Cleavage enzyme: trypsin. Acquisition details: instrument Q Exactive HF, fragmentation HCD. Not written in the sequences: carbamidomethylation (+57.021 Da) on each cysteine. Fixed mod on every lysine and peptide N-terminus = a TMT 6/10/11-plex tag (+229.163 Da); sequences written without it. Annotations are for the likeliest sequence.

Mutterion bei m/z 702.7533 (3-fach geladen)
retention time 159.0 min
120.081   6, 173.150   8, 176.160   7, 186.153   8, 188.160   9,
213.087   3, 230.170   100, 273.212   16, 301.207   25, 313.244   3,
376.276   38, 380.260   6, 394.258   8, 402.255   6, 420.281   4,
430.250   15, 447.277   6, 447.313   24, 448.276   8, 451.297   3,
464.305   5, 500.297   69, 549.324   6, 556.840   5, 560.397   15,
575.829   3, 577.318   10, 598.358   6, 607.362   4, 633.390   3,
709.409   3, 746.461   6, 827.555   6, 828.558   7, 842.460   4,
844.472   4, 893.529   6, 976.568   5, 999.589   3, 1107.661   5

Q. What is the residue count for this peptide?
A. 13 residues in total.

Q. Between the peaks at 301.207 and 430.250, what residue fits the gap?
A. The match is glutamate (E): gap 129.043, residue mass 129.043.

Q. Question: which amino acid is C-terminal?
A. K, that is, lysine.

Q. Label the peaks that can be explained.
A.
376.276  y1
447.313  y2
560.397  y3
746.461  y5
893.529  y6
1107.661  y8
301.207  b1
430.250  b2
394.258  b3^2+
999.589  b5
500.297  b5^2+
556.840  b6^2+
607.362  b7^2+
709.409  b9^2+
976.568  y7-H2O
598.358  b7-H2O^2+
273.212  a1
402.255  a2
213.087  PD internal
120.081  F immonium
230.170  cleaved tag

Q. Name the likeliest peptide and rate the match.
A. AEKPDLTFGELAK (prob. 99%)

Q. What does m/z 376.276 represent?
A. The ion at m/z 376.276 is y1, corresponding to the last residue (K), charge 1+.

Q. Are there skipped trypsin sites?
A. There are none.

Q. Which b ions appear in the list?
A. b1, b2, b3, b5, b6, b7 and b9.